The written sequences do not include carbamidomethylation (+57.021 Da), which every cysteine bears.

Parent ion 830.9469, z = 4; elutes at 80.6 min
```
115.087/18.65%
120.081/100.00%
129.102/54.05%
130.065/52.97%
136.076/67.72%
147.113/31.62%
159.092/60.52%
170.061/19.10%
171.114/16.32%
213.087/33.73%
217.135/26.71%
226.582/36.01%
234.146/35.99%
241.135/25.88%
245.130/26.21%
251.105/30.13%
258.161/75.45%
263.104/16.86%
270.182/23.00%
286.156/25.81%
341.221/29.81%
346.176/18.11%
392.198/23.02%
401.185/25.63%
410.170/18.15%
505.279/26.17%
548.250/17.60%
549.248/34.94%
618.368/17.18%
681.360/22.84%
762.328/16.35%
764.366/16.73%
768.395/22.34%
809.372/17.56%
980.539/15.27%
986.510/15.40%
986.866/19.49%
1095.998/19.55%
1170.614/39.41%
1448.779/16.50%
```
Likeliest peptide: YSIPFFLLPSHDVEVKPLEELVSPENPPK
Assignment confidence: 90%
Close rivals: nothing close
Theoretical neutral mass: 3319.7380 Da | Error: +6.2 ppm | Intensity explained: 42% | Bond coverage: 8 of 28 | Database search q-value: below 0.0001 | Observed mass: 3319.758 Da | Residues whose order the peaks leave open: Y1-S2, I3-L8, P9-K16, P17-E20, L21-V22, P24-N26
Ion assignments: 120.081 = Imm-F; 129.102 = y1-H2O; 136.076 = Imm-Y; 147.113 = y1; 171.114 = y3^2; 251.105 = b2; 341.221 = y3; 346.176 = b3-H2O; 392.198 = int(PFF); 618.368 = int(PFFLL); 681.360 = y6; 768.395 = y7; 980.539 = y9; 1170.614 = y21^2; 1448.779 = y13

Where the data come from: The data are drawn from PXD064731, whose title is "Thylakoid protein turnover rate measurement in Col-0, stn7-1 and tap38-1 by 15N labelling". The origin of the sample is Arabidopsis thaliana. Digestion: trypsin. For these measurements the instrument was Orbitrap Exploris 240 and fragmentation was done by HCD.